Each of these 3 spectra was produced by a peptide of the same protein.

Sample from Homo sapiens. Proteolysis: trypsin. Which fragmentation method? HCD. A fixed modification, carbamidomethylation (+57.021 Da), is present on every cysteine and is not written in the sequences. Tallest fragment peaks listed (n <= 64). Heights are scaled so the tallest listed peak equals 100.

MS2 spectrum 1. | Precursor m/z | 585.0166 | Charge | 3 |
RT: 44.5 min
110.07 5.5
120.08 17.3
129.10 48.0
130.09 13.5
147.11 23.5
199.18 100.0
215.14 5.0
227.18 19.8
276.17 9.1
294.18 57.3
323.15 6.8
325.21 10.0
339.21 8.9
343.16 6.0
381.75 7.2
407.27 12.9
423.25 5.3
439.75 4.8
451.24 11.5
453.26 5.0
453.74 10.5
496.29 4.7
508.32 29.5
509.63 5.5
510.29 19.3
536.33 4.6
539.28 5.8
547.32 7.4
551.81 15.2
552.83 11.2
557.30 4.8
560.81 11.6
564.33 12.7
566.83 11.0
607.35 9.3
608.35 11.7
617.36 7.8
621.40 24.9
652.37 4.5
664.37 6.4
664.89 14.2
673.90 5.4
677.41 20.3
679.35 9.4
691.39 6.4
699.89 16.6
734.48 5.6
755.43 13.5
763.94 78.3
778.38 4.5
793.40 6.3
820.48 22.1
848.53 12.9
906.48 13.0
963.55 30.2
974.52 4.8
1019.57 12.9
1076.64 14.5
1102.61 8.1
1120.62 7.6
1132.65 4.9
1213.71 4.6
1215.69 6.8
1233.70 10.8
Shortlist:
#1 IIKANHLDNIITIFK	confident, 99%
What each peak is:
mz,ion
110.07,imm. H
120.08,imm. F
129.10,y1-H2O
130.09,y1-NH3
147.11,y1
199.18,a2
215.14,internal IT
227.18,b2
276.17,y2-H2O
294.18,y2
323.15,internal ANH
339.21,b6++
343.16,internal LDN
407.27,y3
451.24,internal KANH
453.26,b8++
508.32,y4
509.63,y13+++
510.29,b9++
547.32,y14+++
566.83,b10++
607.35,y10++
621.40,y5
664.37,y11++
664.89,b12-H2O++
673.90,b12++
677.41,b6
691.39,y12-NH3++
699.89,y12++
734.48,y6
755.43,y13-NH3++
763.94,y13++
820.48,y14++
848.53,y7
963.55,y8
1019.57,b9
1076.64,y9
1132.65,b10
1213.71,y10

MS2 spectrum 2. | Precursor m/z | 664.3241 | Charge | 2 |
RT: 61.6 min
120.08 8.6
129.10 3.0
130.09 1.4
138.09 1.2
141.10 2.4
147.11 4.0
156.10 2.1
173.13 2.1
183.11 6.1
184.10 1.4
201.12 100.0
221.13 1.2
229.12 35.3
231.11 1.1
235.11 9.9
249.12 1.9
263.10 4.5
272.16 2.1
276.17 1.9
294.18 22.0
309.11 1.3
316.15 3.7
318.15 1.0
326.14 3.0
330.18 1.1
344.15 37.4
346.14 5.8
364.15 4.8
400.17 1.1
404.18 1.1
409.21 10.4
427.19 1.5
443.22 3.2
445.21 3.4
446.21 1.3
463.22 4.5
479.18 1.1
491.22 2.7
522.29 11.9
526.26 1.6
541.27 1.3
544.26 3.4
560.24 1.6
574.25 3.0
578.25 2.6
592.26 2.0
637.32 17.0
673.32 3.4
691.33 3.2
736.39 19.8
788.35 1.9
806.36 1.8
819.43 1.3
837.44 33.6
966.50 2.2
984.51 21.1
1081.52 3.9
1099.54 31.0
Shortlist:
#1 DLDFTVDLDFK	confident, 99%
What each peak is:
mz,ion
120.08,imm. F
129.10,y1-H2O
130.09,y1-NH3
147.11,y1
201.12,a2
221.13,internal FT-CO
229.12,b2
231.11,internal FT-H2O
235.11,internal DF-CO
249.12,internal FT
263.10,internal DF
276.17,y2-H2O
294.18,y2
316.15,a3
326.14,b3-H2O
344.15,b3
346.14,internal DFT-H2O
364.15,internal DFT
409.21,y3
443.22,internal VDLD
463.22,a4
491.22,b4
522.29,y4
541.27,y9-H2O++
574.25,b5-H2O
592.26,b5
637.32,y5
673.32,b6-H2O
691.33,b6
736.39,y6
788.35,b7-H2O
806.36,b7
819.43,y7-H2O
837.44,y7
966.50,y8-H2O
984.51,y8
1081.52,y9-H2O
1099.54,y9

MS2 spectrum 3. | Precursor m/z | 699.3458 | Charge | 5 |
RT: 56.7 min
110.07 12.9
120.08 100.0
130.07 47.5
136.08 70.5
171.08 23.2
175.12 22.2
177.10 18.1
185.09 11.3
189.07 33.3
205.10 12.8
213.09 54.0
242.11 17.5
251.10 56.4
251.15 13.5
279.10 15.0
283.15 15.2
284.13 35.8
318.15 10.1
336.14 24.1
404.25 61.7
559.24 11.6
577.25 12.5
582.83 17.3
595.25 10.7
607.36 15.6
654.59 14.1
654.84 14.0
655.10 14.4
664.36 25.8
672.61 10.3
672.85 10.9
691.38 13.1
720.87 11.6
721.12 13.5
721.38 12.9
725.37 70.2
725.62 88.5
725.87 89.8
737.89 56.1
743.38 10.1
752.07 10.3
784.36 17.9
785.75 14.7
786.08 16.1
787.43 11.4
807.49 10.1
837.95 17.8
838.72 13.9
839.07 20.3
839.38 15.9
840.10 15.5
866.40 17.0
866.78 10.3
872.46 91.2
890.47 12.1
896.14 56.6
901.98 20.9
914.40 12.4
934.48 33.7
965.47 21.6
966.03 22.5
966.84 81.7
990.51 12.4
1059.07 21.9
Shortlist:
#1 MGFSTAPDAPYTHWKQTVFYLEDYLTVRR	confident, 99%
What each peak is:
mz,ion
110.07,imm. H
120.08,imm. F
136.08,imm. Y
175.12,y1
177.10,internal GF-CO
185.09,internal PD-CO
189.07,b2
205.10,internal GF
213.09,internal PD
251.10,internal DY-CO
279.10,internal DY
284.13,internal APD
336.14,b3
404.25,y6++
577.25,b6-H2O
582.83,y9++
595.25,b6
664.36,y10++
737.89,y11++
752.07,y17+++
785.75,y18+++
787.43,y12++
807.49,y6
837.95,y13++
840.10,y19+++
872.46,y20+++
896.14,y21+++
901.98,y14++
934.48,y22+++
966.03,y15++
966.84,y23+++
990.51,y24+++
1059.07,y16++

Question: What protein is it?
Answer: Protein arginine N-methyltransferase 8 (PRMT8, Q9NR22).

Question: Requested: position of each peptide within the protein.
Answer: IIKANHLDNIITIFK (152-166), MGFSTAPDAPYTHWKQTVFYLEDYLTVRR (322-350), DLDFTVDLDFK (369-379).

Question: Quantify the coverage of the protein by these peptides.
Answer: 55 out of 394 residues (14%).